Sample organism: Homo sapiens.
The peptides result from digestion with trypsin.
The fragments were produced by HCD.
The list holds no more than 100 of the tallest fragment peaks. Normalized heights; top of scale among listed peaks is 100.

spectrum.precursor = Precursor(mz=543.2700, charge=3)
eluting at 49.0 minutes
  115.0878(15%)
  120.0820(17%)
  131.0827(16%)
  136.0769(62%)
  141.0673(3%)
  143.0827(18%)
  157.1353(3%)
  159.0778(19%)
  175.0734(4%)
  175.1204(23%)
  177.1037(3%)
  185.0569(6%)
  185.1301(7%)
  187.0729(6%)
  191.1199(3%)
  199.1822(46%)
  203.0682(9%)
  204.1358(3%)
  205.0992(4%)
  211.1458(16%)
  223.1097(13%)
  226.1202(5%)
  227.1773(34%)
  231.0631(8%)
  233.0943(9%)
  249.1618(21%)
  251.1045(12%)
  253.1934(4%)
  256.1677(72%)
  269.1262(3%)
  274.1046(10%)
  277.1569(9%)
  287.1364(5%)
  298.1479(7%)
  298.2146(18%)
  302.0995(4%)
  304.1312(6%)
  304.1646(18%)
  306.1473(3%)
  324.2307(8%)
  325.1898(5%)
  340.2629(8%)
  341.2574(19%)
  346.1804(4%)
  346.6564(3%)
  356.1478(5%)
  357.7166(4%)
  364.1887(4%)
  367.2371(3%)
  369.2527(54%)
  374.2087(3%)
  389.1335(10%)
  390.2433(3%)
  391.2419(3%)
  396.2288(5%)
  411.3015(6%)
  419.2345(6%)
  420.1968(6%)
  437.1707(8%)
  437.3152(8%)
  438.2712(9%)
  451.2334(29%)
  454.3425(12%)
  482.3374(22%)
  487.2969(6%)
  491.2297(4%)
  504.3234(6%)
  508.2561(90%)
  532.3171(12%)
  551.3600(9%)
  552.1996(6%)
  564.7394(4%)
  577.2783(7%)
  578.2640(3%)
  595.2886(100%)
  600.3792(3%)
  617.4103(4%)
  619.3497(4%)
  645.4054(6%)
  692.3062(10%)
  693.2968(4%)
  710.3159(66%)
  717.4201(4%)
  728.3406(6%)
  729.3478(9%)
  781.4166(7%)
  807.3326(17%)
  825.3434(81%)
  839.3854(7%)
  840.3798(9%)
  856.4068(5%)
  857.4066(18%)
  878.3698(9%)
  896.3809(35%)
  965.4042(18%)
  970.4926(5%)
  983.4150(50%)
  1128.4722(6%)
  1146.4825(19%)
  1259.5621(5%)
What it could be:
  AALLLYSADDSGFER - confident
Modified residues: none | Formula: C72H110N18O25 | Calculated mass: 1626.7890 Da | Protein's organism: Homo sapiens | Measured neutral mass: 1626.788 Da | Stretches of unproven order: none
Ions assigned: 595.2886: y5, 508.2561: y4, 825.3434: y7, 256.1677: b3, 710.3159: y6, 136.0769: imm Y, 369.2527: b4, 983.4150: y9, 199.1822: int. LL-CO, 896.3809: y8, 227.1773: int. LL, 451.2334: y3, 175.1204: y1, 482.3374: b5, 249.1618: int. LY-CO, 341.2574: a4, 159.0778: int. SA, 1146.4825: y10, 143.0827: b2, 965.4042: y9-H2O, 298.2146: int. ALL, 304.1646: y2, 120.0820: imm F, 807.3326: y7-H2O, 131.0827: int. SA-CO, 115.0878: a2, 223.1097: int. YS-CO, 251.1045: int. YS, 454.3425: a5, 274.1046: int. SAD, 389.1335: int. SADD, 692.3062: y6-H2O, 878.3698: y8-H2O, 277.1569: int. LY, 203.0682: int. DS, 233.0943: int. YS-H2O, 340.2629: int. LLL, 231.0631: int. DD, 437.1707: int. YSAD, 185.1301: int. AL, 577.2783: y5-H2O, 298.1479: y5^2, 185.0569: int. DS-H2O, 187.0729: int. AD, 1128.4722: y10-H2O, 645.4054: b6, 411.3015: int. ALLL, 226.1202: y3^2, 1259.5621: y11, 287.1364: y2-NH3, 617.4103: a6, 302.0995: int. ADD, 364.1887: int. LYS, 175.0734: int. DS-CO, 346.1804: int. LYS-H2O, 491.2297: y4-NH3, 564.7394: y10-H2O^2, 205.0992: int. GF, 177.1037: int. GF-CO, 578.2640: y5-NH3, 157.1353: int. AL-CO, 141.0673: int. SA-H2O, 346.6564: y6-H2O^2, 390.2433: int. LLY